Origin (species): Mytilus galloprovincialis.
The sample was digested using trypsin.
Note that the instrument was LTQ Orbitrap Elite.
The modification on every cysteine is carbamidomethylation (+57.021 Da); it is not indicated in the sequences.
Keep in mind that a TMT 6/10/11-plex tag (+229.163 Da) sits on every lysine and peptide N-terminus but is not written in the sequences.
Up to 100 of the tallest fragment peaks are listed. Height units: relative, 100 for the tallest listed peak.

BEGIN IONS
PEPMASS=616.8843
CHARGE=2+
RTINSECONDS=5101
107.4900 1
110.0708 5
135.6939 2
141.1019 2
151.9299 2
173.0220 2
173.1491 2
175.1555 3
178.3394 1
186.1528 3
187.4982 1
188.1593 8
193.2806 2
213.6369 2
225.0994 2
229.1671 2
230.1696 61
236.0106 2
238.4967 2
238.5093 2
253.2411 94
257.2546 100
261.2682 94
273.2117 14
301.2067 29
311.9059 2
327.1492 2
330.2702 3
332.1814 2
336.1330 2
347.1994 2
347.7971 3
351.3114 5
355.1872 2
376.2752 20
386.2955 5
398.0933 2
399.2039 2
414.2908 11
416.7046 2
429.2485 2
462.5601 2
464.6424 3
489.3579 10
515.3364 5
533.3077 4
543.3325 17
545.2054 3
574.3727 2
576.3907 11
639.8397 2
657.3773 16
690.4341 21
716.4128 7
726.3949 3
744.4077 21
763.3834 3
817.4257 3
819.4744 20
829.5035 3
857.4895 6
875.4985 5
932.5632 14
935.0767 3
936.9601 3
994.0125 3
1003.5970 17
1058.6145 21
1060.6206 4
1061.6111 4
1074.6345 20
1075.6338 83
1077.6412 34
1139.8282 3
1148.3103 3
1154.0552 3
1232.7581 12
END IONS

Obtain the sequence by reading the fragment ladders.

The precursor m/z of 616.8843 at charge 2+ translates to a neutral mass of 1231.754 Da.

y ladder, read from the C-terminal end, beginning with water plus a proton (19.018):
y1 376.2752: +357.2574 = K(+229.16)
y2 489.3579: +113.0827 = L/I
y3 576.3907: +87.0328 = S
y4 690.4341: +114.0434 = N
y5 819.4744: +129.0403 = E
y6 932.5632: +113.0888 = L/I
Mass difference, last y ion to MH+: 300.20 = A with the terminal +229.16

The b ions, taken from the N-terminus, build up from a proton (1.007):
b1 301.2067: +300.1994 = A with the terminal +229.16
b2 414.2908: +113.0841 = L/I
b3 543.3325: +129.0417 = E
b4 657.3773: +114.0448 = N
b5 744.4077: +87.0304 = S
b6 857.4895: +113.0818 = L/I
Taking water and the last b ion from MH+ leaves 357.26 = K(+229.16)

The matched sequence, AIENSLK, has a theoretical mass of 1231.754 Da. The ladders do not distinguish L from I.

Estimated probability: 0.99
Peak assignments: cleaved tag (230.1696), a1 (273.2117), b1 (301.2067), y1 (376.2752), a2 (386.2955), b2 (414.2908), y2 (489.3579), a3 (515.3364), b3 (543.3325), y3 (576.3907), b4 (657.3773), y4 (690.4341), a5 (716.4128), b5-18 (726.3949), b5 (744.4077), y5 (819.4744), b6 (857.4895), y6 (932.5632), parent (1232.7581)